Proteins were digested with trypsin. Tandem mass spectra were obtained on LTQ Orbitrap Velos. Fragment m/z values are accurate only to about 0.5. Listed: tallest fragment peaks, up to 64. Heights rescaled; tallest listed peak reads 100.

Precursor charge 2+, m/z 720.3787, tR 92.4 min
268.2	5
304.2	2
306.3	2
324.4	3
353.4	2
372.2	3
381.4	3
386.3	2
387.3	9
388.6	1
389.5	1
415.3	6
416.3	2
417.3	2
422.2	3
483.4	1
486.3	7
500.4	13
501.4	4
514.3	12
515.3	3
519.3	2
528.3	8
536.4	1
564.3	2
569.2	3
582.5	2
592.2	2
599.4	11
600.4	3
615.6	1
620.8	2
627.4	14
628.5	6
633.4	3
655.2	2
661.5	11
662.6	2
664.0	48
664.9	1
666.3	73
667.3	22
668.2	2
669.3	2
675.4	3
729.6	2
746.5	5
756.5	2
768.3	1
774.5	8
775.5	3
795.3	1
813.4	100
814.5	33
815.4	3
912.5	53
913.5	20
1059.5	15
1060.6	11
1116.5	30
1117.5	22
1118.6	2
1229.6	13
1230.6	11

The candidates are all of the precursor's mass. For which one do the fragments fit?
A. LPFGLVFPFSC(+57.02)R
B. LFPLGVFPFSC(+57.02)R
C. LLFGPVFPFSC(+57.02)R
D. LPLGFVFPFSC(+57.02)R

D, peptide LPLGFVFPFSC(+57.02)R.

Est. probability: 0.99
Matched peaks: b3 324.4, b4 381.4, y3 422.2, a5 500.4, b5 528.3, y4 569.2, a6 599.4, b6 627.4, b6 isotope 628.5, y11++ 664.0, y5 666.3, y5 isotope 667.3, a7 746.5, b7-H2O 756.5, b7 774.5, b7 isotope 775.5, y6 813.4, y6 isotope 814.5, y7 912.5, y7 isotope 913.5, y8 1059.5, y8 isotope 1060.6, y9 1116.5, y9 isotope 1117.5, y10 1229.6, y10 isotope 1230.6